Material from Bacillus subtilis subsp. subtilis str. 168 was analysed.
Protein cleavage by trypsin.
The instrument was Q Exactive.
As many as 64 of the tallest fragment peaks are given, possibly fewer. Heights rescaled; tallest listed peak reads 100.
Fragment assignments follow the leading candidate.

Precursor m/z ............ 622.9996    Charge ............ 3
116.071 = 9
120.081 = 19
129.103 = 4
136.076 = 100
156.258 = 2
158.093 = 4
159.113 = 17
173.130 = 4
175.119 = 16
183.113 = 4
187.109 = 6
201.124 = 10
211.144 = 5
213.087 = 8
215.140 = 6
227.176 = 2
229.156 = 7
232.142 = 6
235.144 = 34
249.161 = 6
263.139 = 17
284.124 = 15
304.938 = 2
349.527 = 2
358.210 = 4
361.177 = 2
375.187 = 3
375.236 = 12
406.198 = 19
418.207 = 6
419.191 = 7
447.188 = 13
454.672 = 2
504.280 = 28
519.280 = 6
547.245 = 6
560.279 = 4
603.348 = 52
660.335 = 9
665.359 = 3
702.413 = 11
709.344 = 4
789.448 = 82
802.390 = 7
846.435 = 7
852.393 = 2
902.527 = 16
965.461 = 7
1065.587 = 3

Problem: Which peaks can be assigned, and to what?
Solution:
- y1, 175.119
- y3, 375.236
- y4, 504.280
- y5, 603.348
- y6, 702.413
- y7, 789.448
- y8, 902.527
- y9, 1065.587
- b2, 263.139
- b3, 406.198
- b4, 519.280
- b7, 802.390
- b8, 965.461
- y1-NH3, 158.093
- y3-NH3, 358.210
- a2, 235.144
- int(SV-CO), 159.113
- int(IS-CO), 173.130
- int(IS-H2O), 183.113
- int(SV), 187.109
- int(IS), 201.124
- int(LP), 211.144
- int(PD), 213.087
- int(PDA), 284.124
- int(PDAY), 447.188
- imm(Y), 136.076

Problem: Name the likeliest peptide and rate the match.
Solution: YVE(me)LPDAYISVVESLR
Certainty: 90%
Alternatives: -

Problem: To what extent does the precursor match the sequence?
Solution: The m/z should be 622.9998 in theory, so the error is -0.3 ppm.

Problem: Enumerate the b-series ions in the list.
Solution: b2, b3, b4, b7 and b8.

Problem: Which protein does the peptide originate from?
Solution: CTP synthase (pyrG, P13242), residues 299 to 314.